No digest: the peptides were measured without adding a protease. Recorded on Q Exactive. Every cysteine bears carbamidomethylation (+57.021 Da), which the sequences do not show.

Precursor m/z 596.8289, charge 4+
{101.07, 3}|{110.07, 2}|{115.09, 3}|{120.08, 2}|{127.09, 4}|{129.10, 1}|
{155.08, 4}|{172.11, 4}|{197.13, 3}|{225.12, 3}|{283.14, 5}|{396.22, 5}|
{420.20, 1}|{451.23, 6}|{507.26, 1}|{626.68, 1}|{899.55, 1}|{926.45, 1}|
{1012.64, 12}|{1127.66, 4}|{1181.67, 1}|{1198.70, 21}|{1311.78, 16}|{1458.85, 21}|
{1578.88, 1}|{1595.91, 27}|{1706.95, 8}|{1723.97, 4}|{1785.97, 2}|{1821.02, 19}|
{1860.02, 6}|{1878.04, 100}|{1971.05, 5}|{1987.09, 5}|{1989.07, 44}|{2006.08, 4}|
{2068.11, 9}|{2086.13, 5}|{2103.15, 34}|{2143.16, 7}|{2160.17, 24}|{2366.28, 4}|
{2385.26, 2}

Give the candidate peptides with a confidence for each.
[-17.0265]-QLGPQGPQHFIADLSKKQRPR (99%)

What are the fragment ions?
101.07  imm(Q)
110.07  imm(H)
120.08  imm(F)
127.09  GP-CO internal
155.08  GP internal
197.13  a2+
225.12  b2+
283.14  GPQ internal
396.22  LGPQ internal
420.20  GPQH internal
507.26  b5+
626.68  y16+++
899.55  y7+
926.45  b9+
1012.64  y8+
1127.66  y9+
1181.67  y10-NH3+
1198.70  y10+
1311.78  y11+
1458.85  y12+
1578.88  y13-NH3+
1595.91  y13+
1706.95  y14-NH3+
1723.97  y14+
1821.02  y15+
1860.02  y16-H2O+
1878.04  y16+
1989.07  y17-NH3+
2006.08  y17+
2086.13  y18-NH3+
2103.15  y18+
2143.16  y19-NH3+
2160.17  y19+

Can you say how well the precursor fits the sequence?
That is an error of -0.3 ppm, since the calculated m/z is 596.8291.

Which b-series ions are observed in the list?
b2, b5 and b9.

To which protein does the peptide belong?
Gastrin (Gast, P48757), residues 59 to 79.

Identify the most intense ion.
Peak m/z 1878.04 -> y16+: the last 16 residues (GPQHFIADLSKKQRPR), charge 1+.